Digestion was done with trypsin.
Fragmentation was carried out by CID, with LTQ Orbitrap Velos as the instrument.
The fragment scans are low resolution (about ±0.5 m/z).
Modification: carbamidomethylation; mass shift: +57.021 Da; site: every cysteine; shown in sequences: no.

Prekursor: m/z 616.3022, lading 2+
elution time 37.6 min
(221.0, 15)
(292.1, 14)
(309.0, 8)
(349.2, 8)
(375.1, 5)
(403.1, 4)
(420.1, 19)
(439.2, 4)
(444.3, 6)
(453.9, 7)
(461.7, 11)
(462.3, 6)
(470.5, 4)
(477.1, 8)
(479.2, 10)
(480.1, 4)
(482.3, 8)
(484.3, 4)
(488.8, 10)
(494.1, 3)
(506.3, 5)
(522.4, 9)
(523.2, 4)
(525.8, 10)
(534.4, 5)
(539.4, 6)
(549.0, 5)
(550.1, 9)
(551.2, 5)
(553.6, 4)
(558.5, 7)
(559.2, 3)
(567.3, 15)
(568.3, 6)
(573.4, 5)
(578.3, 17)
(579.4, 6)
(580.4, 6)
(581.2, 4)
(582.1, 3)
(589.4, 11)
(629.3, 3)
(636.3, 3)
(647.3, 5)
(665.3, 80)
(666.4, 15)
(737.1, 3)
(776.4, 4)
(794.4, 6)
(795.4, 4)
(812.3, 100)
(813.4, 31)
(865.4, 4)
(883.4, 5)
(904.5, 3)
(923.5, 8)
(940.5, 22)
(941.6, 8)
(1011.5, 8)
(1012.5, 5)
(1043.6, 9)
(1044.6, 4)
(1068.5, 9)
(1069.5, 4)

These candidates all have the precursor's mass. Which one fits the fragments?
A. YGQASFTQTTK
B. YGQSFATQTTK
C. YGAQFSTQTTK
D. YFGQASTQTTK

Candidate C: YGAQFSTQTTK.

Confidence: 99%
Assigned peaks: b2 at 221.0, b3 at 292.1, y3 at 349.2, b4-NH3 at 403.1, b4 at 420.1, y4 at 477.1, y9²⁺ at 506.3, y10-H2O²⁺ at 525.8, b5 at 567.3, b5 isotope at 568.3, y5 at 578.3, y5 isotope at 579.4, b6-H2O at 636.3, y6-H2O at 647.3, y6 at 665.3, y6 isotope at 666.4, y7-H2O at 794.4, y7 at 812.3, y7 isotope at 813.4, b8-H2O at 865.4, b8 at 883.4, y8-NH3 at 923.5, y8 at 940.5, y8 isotope at 941.6, y9 at 1011.5, y9 isotope at 1012.5, y10 at 1068.5, y10 isotope at 1069.5